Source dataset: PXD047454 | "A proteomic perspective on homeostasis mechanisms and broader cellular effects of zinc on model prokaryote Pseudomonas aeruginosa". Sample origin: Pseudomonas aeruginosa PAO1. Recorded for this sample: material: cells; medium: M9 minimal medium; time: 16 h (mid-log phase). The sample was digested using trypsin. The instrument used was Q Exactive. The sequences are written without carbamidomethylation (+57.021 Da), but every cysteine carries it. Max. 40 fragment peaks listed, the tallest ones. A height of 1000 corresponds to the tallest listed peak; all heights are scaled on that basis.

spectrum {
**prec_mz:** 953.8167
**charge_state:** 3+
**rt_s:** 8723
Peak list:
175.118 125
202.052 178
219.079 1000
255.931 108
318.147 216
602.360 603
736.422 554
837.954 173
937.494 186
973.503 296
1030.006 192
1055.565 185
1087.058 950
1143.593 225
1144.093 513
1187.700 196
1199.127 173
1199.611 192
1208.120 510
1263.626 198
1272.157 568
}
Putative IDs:
  AM(+15.99)VQQINNAAESDGARPIIFDTIVNR: 90%
Theoretical neutral mass: 2858.4345 Da | Cleavages seen: 8 of 25
Ion assignments: 175.118 y1, 602.360 y5, 736.422 y13++, 937.494 y17++, 1087.058 y20++, 1143.593 y21++, 219.079 b2, 318.147 b3, 1144.093 y21++ M+1